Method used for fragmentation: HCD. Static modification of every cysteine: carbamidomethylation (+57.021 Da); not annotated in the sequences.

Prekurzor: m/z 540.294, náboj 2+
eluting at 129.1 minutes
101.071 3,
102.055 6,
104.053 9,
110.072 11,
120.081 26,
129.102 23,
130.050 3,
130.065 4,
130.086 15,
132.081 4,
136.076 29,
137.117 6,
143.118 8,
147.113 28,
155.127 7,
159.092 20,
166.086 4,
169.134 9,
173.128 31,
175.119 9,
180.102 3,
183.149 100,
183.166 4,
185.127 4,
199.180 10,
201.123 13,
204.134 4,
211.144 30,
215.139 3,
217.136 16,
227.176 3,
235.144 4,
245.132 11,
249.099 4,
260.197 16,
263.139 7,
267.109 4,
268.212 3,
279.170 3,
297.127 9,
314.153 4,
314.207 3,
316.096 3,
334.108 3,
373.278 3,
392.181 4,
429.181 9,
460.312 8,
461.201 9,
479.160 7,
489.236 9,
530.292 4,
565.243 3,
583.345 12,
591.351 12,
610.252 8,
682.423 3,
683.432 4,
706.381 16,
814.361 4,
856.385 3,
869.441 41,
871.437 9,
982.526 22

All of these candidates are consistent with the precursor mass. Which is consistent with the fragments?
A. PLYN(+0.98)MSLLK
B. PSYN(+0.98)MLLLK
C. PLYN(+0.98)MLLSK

A, sequence PLYN(+0.98)MSLLK. b and y ions that find a matching peak: 10 for A, 4 for B and 8 for C.

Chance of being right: 0.99
Ions assigned:
a2+: 183.149
y7+: 869.441
internal SL-CO: 173.128
b2+: 211.144
immonium Y: 136.076
y1+: 147.113
y1-H2O+: 129.102
y8+: 982.526
y6+: 706.381
y2+: 260.197
y1-NH3+: 130.086
internal SL: 201.123
y5+: 591.351
internal LL-CO: 199.180
b4+: 489.236
immonium M: 104.053
y4+: 460.312
internal LYN(+0.98): 392.181
y3+: 373.278
internal N(+0.98)MS-H2O: 316.096
internal SLL: 314.207
internal N(+0.98)MS: 334.108
internal LL: 227.176